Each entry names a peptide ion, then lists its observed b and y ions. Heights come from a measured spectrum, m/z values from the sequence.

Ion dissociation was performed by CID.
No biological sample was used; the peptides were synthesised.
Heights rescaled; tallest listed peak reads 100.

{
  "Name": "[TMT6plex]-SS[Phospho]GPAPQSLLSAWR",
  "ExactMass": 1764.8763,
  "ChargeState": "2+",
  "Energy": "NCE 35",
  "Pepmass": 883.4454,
  "mz": [317.202, 361.198, 416.737, 432.235, 480.767, 484.201, 519.267, 529.293, 541.222, 613.338, 632.352, 638.275, 641.849, 709.312, 725.348, 745.436, 806.365, 832.468, 934.423, 960.526, 1021.455, 1057.579, 1128.616, 1134.539, 1225.669, 1247.623, 1282.690, 1334.656, 1405.693, 1449.689, 1591.772],
  "intensity": [10, 5, 3, 8, 2, 17, 20, 5, 6, 5, 18, 5, 4, 41, 9, 15, 23, 47, 15, 9, 4, 61, 5, 6, 24, 17, 100, 4, 3, 3, 13],
  "ann": ["b1", "y2", "y7^2", "y3", "y8^2", "b2", "y4", "y9^2", "b3", "y11^2", "y5", "b4", "y12^2", "b5", "y13^2", "y6", "b6", "y7", "b7", "y8", "b8", "y9", "y10", "b9", "y11", "b10", "y12", "b11", "b12", "y13", "b13"]
}

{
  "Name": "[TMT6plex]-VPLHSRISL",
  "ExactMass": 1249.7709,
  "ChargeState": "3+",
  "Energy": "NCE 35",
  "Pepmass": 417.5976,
  "mz": [132.102, 219.134, 244.663, 329.239, 332.218, 338.721, 356.709, 382.237, 426.291, 460.287, 461.777, 488.319, 516.829, 539.375, 560.345, 575.351, 712.410],
  "intensity": [3, 2, 3, 33, 3, 27, 84, 6, 3, 10, 7, 5, 8, 100, 17, 88, 20],
  "ann": ["y1", "y2", "y4^2", "b1", "y3", "b4^2", "y6^2", "b5^2", "b2", "b6^2", "y8^2", "y4", "b7^2", "b3", "b8^2", "y5", "y6"]
}

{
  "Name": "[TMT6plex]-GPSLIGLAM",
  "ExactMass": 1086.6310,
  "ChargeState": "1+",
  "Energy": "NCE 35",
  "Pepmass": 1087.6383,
  "mz": [471.276, 584.361, 697.445, 754.466, 801.454, 867.550, 938.587],
  "intensity": [11, 48, 56, 50, 4, 100, 94],
  "ann": ["b3", "b4", "b5", "b6", "y8", "b7", "b8"]
}

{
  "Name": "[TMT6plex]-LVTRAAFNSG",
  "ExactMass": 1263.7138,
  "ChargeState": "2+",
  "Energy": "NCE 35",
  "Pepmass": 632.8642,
  "mz": [277.114, 343.254, 361.683, 385.758, 412.206, 421.276, 424.183, 442.323, 461.741, 494.811, 495.220, 543.370, 551.832, 566.257, 595.348, 699.471, 722.358, 770.509, 823.406, 841.546, 922.474, 988.614, 1102.657],
  "intensity": [3, 28, 1, 6, 4, 12, 3, 19, 3, 12, 10, 23, 70, 5, 100, 9, 6, 4, 23, 9, 57, 11, 5],
  "ann": ["y3", "b1", "y7^2", "b5^2", "y8^2", "b6^2", "y4", "b2", "y9^2", "b7^2", "y5", "b3", "b8^2", "y6", "b9^2", "b4", "y7", "b5", "y8", "b6", "y9", "b7", "b8"]
}

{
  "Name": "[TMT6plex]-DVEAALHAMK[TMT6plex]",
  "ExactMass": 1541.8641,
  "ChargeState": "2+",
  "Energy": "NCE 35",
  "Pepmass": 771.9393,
  "mz": [345.197, 376.276, 444.266, 483.266, 485.789, 507.316, 518.785, 573.308, 578.353, 599.844, 644.345, 715.382, 828.466, 899.533, 965.525, 970.571, 1036.562, 1099.613, 1167.603, 1198.682],
  "intensity": [17, 19, 8, 3, 1, 30, 3, 28, 41, 7, 23, 100, 70, 16, 24, 24, 17, 13, 9, 10],
  "ann": ["b1", "y1", "b2", "b7^2", "y7^2", "y2", "b8^2", "b3", "y3", "y9^2", "b4", "b5", "b6", "y6", "b7", "y7", "b8", "y8", "b9", "y9"]
}

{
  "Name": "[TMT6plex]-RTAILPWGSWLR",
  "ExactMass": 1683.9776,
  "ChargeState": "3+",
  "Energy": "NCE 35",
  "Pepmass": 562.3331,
  "mz": [175.119, 193.639, 244.163, 279.682, 288.203, 336.224, 386.271, 392.766, 402.711, 441.292, 451.238, 474.282, 487.319, 507.780, 534.332, 599.840, 606.359, 618.336, 671.440, 699.398, 755.940, 784.524, 804.415, 901.468, 1014.552, 1127.636, 1198.673, 1211.710],
  "intensity": [8, 2, 6, 16, 3, 35, 2, 59, 2, 53, 52, 5, 2, 4, 28, 3, 34, 99, 41, 40, 18, 67, 56, 100, 5, 1, 2, 2],
  "ann": ["y1", "b1^2", "b2^2", "b3^2", "y2", "b4^2", "b1", "b5^2", "y6^2", "b6^2", "y7^2", "y3", "b2", "y8^2", "b7^2", "y10^2", "b9^2", "y5", "b4", "b10^2", "b11^2", "b5", "y6", "y7", "y8", "y9", "y10", "b9"]
}

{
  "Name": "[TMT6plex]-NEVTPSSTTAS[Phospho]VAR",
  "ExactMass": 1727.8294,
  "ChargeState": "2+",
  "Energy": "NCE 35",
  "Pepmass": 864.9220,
  "mz": [246.156, 344.213, 345.224, 393.181, 436.697, 473.256, 480.213, 512.223, 528.740, 572.324, 579.264, 583.260, 628.798, 673.372, 684.308, 693.319, 770.425, 785.355, 857.457, 872.387, 944.489, 959.419, 1045.536, 1056.472, 1146.584, 1157.520, 1217.621, 1256.588, 1384.620, 1385.631, 1483.688, 1554.725],
  "intensity": [2, 10, 13, 4, 6, 29, 1, 3, 5, 22, 7, 6, 6, 38, 12, 100, 34, 28, 7, 5, 12, 13, 8, 14, 7, 13, 6, 6, 2, 10, 2, 15],
  "ann": ["y2", "b1", "y3", "y7^2", "y8^2", "b2", "y9^2", "y4", "y10^2", "b3", "y11^2", "y5", "y12^2", "b4", "y6", "y13^2", "b5", "y7", "b6", "y8", "b7", "y9", "b8", "y10", "b9", "y11", "b10", "y12", "b11", "y13", "b12", "b13"]
}

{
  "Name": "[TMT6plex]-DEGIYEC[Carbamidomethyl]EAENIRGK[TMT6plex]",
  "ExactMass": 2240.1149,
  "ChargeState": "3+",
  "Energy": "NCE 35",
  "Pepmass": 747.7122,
  "mz": [345.197, 351.745, 376.276, 408.766, 433.297, 473.288, 474.240, 508.806, 531.261, 573.327, 589.398, 644.345, 653.343, 702.482, 717.864, 799.396, 807.409, 816.525, 855.938, 884.448, 904.920, 933.430, 936.451, 945.568, 948.970, 1016.605, 1096.482, 1145.648, 1225.524, 1296.562, 1305.678, 1425.604, 1434.721, 1539.647, 1597.784],
  "intensity": [33, 7, 9, 39, 43, 4, 26, 83, 20, 17, 7, 61, 74, 4, 54, 70, 37, 9, 20, 100, 24, 9, 52, 4, 100, 9, 9, 4, 33, 9, 4, 15, 2, 7, 2],
  "ann": ["b1", "y4^2", "y1", "y5^2", "y2", "y6^2", "b2", "y7^2", "b3", "y8^2", "y3", "b4", "y9^2", "y4", "y10^2", "y11^2", "b5", "y5", "y12^2", "y13^2", "b13^2", "b14^2", "b6", "y6", "y14^2", "y7", "b7", "y8", "b8", "b9", "y9", "b10", "y10", "b11", "y11"]
}

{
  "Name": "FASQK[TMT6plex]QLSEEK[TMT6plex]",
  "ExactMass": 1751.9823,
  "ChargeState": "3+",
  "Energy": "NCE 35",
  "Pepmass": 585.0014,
  "mz": [219.113, 306.145, 317.684, 376.276, 396.234, 417.742, 434.203, 460.264, 481.771, 505.318, 516.806, 560.322, 624.843, 634.361, 660.400, 689.364, 721.393, 724.430, 767.946, 791.461, 803.464, 834.477, 919.520, 962.536],
  "intensity": [2, 2, 1, 21, 5, 4, 5, 13, 5, 32, 44, 21, 11, 33, 12, 11, 100, 9, 9, 6, 1, 19, 2, 5],
  "ann": ["b2", "b3", "y3^2", "y1", "b5^2", "y5^2", "b4", "b6^2", "y6^2", "y2", "b7^2", "b8^2", "b9^2", "y3", "y7^2", "b10^2", "y4", "y8^2", "y9^2", "b5", "y10^2", "y5", "b6", "y6"]
}

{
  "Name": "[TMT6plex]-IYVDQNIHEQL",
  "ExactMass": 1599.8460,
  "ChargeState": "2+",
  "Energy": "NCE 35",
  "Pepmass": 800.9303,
  "mz": [343.254, 377.198, 389.203, 506.318, 526.262, 605.386, 606.832, 629.807, 639.346, 671.354, 720.413, 735.383, 753.389, 848.472, 881.448, 962.514, 996.474, 1075.599, 1095.543, 1212.657, 1258.606, 1341.700],
  "intensity": [4, 3, 1, 3, 17, 5, 40, 1, 3, 54, 25, 100, 2, 5, 6, 15, 2, 44, 1, 9, 4, 3],
  "ann": ["b1", "y6^2", "y3", "b2", "y4", "b3", "b8^2", "y10^2", "y5", "b9^2", "b4", "b10^2", "y6", "b5", "y7", "b6", "y8", "b7", "y9", "b8", "y10", "b9"]
}

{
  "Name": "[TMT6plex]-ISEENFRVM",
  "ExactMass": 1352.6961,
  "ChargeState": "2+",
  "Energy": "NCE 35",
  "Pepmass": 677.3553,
  "mz": [249.127, 343.254, 405.228, 430.286, 506.232, 552.296, 553.296, 559.329, 602.830, 666.339, 688.371, 795.382, 802.414, 924.424, 949.483, 1011.456],
  "intensity": [2, 13, 1, 6, 1, 6, 100, 23, 26, 18, 19, 20, 22, 5, 10, 41],
  "ann": ["y2", "b1", "y3", "b2", "y8^2", "y4", "b7^2", "b3", "b8^2", "y5", "b4", "y6", "b5", "y7", "b6", "y8"]
}

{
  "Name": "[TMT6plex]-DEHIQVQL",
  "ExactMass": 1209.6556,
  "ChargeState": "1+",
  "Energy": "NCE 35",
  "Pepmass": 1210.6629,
  "mz": [345.197, 474.240, 611.299, 724.383, 737.430, 852.441, 866.473, 951.510, 1079.568],
  "intensity": [4, 12, 43, 57, 6, 99, 9, 100, 80],
  "ann": ["b1", "b2", "b3", "b4", "y6", "b5", "y7", "b6", "b7"]
}

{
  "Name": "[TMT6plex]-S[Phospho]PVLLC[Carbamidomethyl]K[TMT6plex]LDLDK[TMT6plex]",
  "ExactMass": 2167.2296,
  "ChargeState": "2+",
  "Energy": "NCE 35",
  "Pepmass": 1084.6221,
  "mz": [376.276, 397.169, 491.303, 593.290, 595.381, 604.387, 668.877, 675.397, 706.374, 719.414, 725.419, 731.939, 782.932, 788.481, 819.458, 832.498, 838.015, 839.474, 886.541, 896.988, 979.489, 1189.756, 1336.746, 1349.786, 1449.830, 1462.870, 1564.857, 1575.954, 1677.942, 1772.076, 1792.968],
  "intensity": [46, 10, 3, 5, 2, 38, 4, 3, 9, 7, 2, 4, 3, 6, 8, 7, 3, 3, 100, 97, 11, 6, 3, 10, 2, 9, 16, 8, 1, 24, 13],
  "ann": ["y1", "b1", "y2", "b3", "y6^2", "y3", "b7^2", "y7^2", "b4", "y4", "b8^2", "y8^2", "b9^2", "y9^2", "b5", "y5", "y10^2", "b10^2", "y11^2", "b11^2", "b6", "y6", "b7", "y7", "b8", "y8", "b9", "y9", "b10", "y11", "b11"]
}

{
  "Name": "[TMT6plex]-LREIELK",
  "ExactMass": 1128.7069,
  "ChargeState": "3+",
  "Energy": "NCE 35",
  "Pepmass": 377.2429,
  "mz": [130.602, 147.113, 250.181, 260.197, 314.703, 343.254, 435.766, 492.308, 502.324, 870.525],
  "intensity": [1, 4, 2, 27, 3, 2, 100, 41, 8, 1],
  "ann": ["y2^2", "y1", "b2^2", "y2", "b3^2", "b1", "b5^2", "b6^2", "y4", "b5"]
}